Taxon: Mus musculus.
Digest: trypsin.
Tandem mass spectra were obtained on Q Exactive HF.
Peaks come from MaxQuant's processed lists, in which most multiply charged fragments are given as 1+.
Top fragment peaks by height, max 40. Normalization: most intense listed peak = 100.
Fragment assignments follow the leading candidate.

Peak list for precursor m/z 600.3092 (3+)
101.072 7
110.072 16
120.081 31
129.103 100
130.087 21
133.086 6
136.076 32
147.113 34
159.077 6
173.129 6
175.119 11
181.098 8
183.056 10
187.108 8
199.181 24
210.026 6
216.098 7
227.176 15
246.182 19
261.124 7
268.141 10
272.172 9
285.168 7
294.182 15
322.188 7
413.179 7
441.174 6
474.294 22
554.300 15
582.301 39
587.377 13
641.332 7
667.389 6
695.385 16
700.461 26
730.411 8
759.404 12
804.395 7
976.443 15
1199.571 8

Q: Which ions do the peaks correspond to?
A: 101.07 a1, 120.08 imm(F), 129.10 y1-18, 130.09 y1-17, 136.08 imm(Y), 147.11 y1, 261.12 int. PY, 268.14 b2-17, 285.17 b2, 294.18 y2, 554.30 y4, 582.30 b5, 641.33 y5, 667.39 a6, 695.39 b6, 804.40 y6, 976.44 y7

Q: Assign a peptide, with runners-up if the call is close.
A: QRPAEIKD(cam)YSPYFK
Assignment confidence: highly likely, 85%

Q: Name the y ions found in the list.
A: y1, y2, y4, y5, y6 and y7.

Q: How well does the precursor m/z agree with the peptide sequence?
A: Compared with the calculated m/z (600.3089), the error amounts to +0.4 ppm.

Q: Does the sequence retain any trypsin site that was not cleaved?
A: Missed cleavages: 1; C-terminal to K7.